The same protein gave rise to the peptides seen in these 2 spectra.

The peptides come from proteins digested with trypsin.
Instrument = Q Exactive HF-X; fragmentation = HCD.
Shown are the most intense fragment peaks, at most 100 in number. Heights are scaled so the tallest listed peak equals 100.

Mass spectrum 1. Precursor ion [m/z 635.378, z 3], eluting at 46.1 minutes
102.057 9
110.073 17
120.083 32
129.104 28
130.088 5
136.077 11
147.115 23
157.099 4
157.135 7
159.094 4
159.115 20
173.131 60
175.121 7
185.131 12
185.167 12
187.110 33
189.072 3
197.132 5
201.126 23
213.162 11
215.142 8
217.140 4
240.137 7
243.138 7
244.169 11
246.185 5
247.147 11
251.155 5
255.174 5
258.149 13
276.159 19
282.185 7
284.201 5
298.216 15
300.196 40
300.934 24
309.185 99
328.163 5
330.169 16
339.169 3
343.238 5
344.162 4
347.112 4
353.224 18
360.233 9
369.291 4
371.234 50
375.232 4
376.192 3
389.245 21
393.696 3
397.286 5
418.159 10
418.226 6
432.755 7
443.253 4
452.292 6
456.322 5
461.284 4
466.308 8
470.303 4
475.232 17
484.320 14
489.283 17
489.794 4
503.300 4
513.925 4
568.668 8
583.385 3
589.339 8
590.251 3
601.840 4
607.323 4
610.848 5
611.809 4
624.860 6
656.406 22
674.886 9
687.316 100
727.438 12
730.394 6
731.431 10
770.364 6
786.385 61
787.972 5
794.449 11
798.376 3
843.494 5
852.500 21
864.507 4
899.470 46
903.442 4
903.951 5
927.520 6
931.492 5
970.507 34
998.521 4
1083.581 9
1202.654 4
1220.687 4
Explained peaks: y1 147.115, y2 276.159, y3 375.232, y6 656.406, y7 727.438, y8 864.507, y8²⁺ 432.755, y11 1220.687, y11²⁺ 610.848, y12²⁺ 674.886, y13²⁺ 731.431, y14²⁺ 787.972, y15²⁺ 852.500, y15³⁺ 568.668, b2 201.126, b3 330.169, b4 443.253, b8 927.520, b10²⁺ 589.339, b11²⁺ 624.860, y1-H2O 129.104, y1-NH3 130.088, y2-H2O 258.149, y11-H2O 1202.654, y11-H2O²⁺ 601.840, y15-H2O²⁺ 843.494, a2 173.131, internal-APL 282.185, internal-LAV 284.201, internal-APLA 353.224, imm E 102.057, imm H 110.073
Rank 1: TVEILKQDLHAPLAVEK
Assignment confidence: 99%
Likely interfering peptide: SVLAIVPDNGER (2+), giving y1 175.121, b2 187.110, b3 300.196, b4 371.234, y4 475.232, b5 484.320, b6 583.385, y6 687.316, y7 786.385, y8 899.470, y9 970.507

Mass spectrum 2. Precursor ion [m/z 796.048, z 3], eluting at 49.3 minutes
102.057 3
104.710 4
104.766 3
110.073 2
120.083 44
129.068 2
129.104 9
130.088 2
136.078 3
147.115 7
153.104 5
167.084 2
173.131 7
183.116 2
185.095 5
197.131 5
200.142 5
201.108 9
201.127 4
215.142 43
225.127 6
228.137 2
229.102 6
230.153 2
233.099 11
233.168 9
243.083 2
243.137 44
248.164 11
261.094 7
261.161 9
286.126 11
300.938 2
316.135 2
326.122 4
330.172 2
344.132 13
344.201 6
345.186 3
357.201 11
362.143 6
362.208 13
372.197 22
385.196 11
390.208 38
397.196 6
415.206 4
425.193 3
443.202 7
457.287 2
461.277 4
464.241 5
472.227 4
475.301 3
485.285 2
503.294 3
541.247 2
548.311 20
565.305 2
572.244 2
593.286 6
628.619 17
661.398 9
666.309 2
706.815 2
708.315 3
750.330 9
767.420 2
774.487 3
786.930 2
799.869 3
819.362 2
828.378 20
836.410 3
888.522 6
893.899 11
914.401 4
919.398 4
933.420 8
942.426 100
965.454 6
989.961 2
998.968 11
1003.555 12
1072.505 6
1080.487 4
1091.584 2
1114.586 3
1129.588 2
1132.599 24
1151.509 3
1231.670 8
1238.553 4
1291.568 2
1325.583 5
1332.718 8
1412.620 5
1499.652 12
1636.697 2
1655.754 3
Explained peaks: y1 147.115, y2 248.164, y4 464.241, y5 593.286, y6 708.315, y7 836.410, y8 965.454, y9 1080.487, y11 1238.553, y12 1325.583, y13 1412.620, y13²⁺ 706.815, y17²⁺ 893.899, y18²⁺ 942.426, y19²⁺ 998.968, y20²⁺ 1072.505, b2 243.137, b3 390.208, b4 503.294, y1-H2O 129.104, y1-NH3 130.088, y2-H2O 230.153, y18-H2O²⁺ 933.420, y19-H2O²⁺ 989.961, b2-H2O 225.127, b3-H2O 372.197, b4-H2O 485.285, a1 102.057, a2 215.142, a4 475.301, internal-GVA 228.137, internal-IF-CO 233.168, internal-IF 261.161, internal-LPM[Oxidation]G 415.206, internal-PM[Oxidation]GVA 472.227, imm F 120.083
Rank 1: EIFLPM[Oxidation]GVASSSADEKDESETK
Assignment confidence: 99%

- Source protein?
  ATP synthase subunit alpha (atpA, A0A2R7ZYM2, Carnobacterium divergens).

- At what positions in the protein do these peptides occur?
  TVEILKQDLHAPLAVEK (416-432), EIFLPMGVASSSADEKDESETK (496-517).

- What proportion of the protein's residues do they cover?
  8% of the sequence (39 out of 517 residues).